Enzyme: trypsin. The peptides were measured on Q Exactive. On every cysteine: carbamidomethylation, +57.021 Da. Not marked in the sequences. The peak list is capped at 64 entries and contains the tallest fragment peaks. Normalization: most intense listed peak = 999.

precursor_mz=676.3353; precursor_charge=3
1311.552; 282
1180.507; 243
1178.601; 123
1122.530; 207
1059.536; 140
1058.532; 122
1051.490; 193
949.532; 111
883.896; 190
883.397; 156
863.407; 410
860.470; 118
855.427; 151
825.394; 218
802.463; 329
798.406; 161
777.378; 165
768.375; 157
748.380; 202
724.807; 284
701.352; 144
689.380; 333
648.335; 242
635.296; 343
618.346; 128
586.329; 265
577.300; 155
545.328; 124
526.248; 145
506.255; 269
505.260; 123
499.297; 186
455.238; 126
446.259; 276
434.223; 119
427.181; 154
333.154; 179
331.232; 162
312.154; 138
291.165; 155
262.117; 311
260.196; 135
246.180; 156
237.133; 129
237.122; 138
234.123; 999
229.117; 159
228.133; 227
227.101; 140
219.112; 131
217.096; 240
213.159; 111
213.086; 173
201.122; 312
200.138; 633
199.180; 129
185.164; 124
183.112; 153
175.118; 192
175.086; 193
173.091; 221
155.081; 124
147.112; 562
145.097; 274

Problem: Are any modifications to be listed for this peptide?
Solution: No, there is none to report.

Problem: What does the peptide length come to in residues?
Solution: Length: 19 residues.

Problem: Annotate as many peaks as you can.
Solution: 147.11 is y1 +K | 291.17 is y3 +SG | 506.26 is y5 +SQ | 635.30 is y6 +E | 748.38 is y7 +I | 863.41 is y8 +D | 312.15 is b3 +VPD | 526.25 is b5 +VD | 768.38 is b7 +IE | 825.39 is b8 +G | 1051.49 is b10 +PE | 427.18 is internal-PDVD

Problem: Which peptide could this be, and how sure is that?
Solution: VPDVDIEGPEIDIESQSGK (0.99)
Looks chimeric with: NFAFVHMSNSDEAMDAIK, 3+, precursor 676.30. Ions: 260.20 is y2 | 262.12 is b2 | 331.23 is y3 | 333.15 is b3 | 446.26 is y4 | 577.30 is y5 | 648.34 is y6 | 777.38 is y7 | 1180.51 is y11 | 1311.55 is y12